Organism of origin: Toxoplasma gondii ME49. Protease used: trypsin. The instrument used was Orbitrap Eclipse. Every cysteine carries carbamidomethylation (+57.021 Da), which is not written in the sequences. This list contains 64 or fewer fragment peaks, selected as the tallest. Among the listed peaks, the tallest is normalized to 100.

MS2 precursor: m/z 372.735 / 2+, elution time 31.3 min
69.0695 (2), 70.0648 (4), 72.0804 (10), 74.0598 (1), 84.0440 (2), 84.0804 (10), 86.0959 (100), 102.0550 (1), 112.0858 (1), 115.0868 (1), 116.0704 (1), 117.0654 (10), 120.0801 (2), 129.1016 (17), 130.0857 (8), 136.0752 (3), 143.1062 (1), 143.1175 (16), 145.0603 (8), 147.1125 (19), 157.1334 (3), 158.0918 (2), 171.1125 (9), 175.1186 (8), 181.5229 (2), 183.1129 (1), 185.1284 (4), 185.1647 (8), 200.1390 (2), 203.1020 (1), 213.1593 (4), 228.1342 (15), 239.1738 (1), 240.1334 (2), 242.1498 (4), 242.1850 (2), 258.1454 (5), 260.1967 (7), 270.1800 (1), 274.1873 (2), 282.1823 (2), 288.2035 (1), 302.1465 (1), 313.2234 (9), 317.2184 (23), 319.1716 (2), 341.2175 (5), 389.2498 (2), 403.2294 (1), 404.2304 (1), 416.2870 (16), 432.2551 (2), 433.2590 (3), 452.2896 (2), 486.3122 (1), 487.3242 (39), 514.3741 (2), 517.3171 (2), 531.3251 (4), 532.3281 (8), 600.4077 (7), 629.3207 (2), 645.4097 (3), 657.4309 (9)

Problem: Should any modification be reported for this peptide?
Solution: Nope.

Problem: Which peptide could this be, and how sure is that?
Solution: SGIAVGLK
Conf.: 0.99

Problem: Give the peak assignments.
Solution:
- immonium V, 72.0804
- immonium K-17, 84.0804
- immonium L/I, 86.0959
- a2, 117.0654
- y1-18, 129.1016
- y1-17, 130.0857
- internal-GI-28, 143.1175
- b2, 145.0603
- y1, 147.1125
- internal-IA-28, 157.1334
- internal-GI, 171.1125
- internal-IA, 185.1284
- internal-AVG, 228.1342
- b3-18, 240.1334
- internal-GIA, 242.1498
- y2-18, 242.1850
- b3, 258.1454
- y2, 260.1967
- internal-VGL, 270.1800
- y3, 317.2184
- internal-GIAV, 341.2175
- y4, 416.2870
- y5, 487.3242
- y6, 600.4077
- y7, 657.4309